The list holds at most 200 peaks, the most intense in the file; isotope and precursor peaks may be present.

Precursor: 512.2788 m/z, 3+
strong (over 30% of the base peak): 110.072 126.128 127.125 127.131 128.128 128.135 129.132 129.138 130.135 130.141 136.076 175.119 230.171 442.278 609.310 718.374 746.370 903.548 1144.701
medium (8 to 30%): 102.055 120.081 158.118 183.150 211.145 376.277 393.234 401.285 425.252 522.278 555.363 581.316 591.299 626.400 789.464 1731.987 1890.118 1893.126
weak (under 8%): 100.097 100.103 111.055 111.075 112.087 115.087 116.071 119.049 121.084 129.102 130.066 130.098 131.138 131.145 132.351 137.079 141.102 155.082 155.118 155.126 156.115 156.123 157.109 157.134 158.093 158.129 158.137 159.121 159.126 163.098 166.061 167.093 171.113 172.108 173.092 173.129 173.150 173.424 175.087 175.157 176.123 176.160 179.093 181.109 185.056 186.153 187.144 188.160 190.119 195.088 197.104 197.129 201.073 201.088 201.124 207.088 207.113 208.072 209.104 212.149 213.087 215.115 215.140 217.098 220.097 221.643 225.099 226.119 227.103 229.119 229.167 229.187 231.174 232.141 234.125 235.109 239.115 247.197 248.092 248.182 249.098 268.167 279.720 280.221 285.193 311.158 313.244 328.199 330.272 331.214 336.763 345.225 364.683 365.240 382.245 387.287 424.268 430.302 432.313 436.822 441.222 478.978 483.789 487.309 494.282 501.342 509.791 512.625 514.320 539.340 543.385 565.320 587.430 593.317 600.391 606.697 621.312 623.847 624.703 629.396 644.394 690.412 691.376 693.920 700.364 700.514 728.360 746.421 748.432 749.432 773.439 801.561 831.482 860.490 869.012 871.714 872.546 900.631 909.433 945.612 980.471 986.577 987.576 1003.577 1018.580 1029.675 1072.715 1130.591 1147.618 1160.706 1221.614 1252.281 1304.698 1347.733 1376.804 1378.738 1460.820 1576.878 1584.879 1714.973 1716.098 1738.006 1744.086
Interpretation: [+229.1629]-YESHYALPLGR
Est. probability: 99%
Modified residues: a TMT 6/10/11-plex tag on the N-terminus | Elemental formula: C68[13C]4H108N17[15N]O19 | Monoisotopic mass: 1533.8143 Da | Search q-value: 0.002 | Species: Homo sapiens | Neutral mass: 1533.815 Da | Order not fixed by the main ion series: none
Assignments: 102.055 = immonium E, 110.072 = immonium H, 111.075 = immonium H isotope, 112.087 = immonium R-NH3, 126.128 = reporter ion, 127.125 = reporter ion, 127.131 = reporter ion, 128.128 = reporter ion, 128.135 = reporter ion, 129.132 = reporter ion, 129.138 = reporter ion, 130.135 = reporter ion, 130.141 = reporter ion, 131.138 = reporter ion, 131.145 = reporter ion, 136.076 = immonium Y, 137.079 = immonium Y isotope, 157.109 = y1-H2O, 158.093 = y1-NH3, 171.113 = LG internal, 175.119 = y1, 176.123 = y1 isotope, 183.150 = LP-CO internal, 197.104 = SH-CO internal, 207.088 = SH-H2O internal, 207.113 = YA-CO internal, 211.145 = LP internal, 212.149 = LP internal isotope, 215.115 = y2-NH3, 221.643 = y4++, 225.099 = SH internal, 230.171 = tag ion, 231.174 = tag ion isotope, 232.141 = y2, 235.109 = YA internal, 268.167 = PLG internal, 328.199 = y3-NH3, 345.225 = y3, 364.683 = b4-H2O++, 365.240 = a1, 393.234 = b1, 424.268 = y4-H2O, 425.252 = y4-NH3, 442.278 = y4, 494.282 = a2, 522.278 = b2, 555.363 = y5, 581.316 = a3, 591.299 = b3-H2O, 609.310 = b3, 626.400 = y6, 718.374 = a4, 728.360 = b4-H2O, 746.370 = b4, 789.464 = y7, 909.433 = b5, 980.471 = b6

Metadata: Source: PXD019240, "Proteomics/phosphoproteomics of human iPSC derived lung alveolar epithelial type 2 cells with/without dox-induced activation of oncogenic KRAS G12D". Sample source (organism): Homo sapiens. Recorded for this sample: strain: iPSC line with NKX2-1 GFP and SFTPC tdTomato reporters; material: iPSC-derived alveolar epithelial type 2 cells; genotype: doxycycline-inducible KRAS G12D in AAVS1; extract: whole proteome; tmt mix: doxycycline vs vehicle. The protein sample was treated with trypsin for digestion. Instrument | Q Exactive HF-X. These are deconvoluted peaks, so an ion of higher charge, the precursor included, can appear at its 1+ m/z.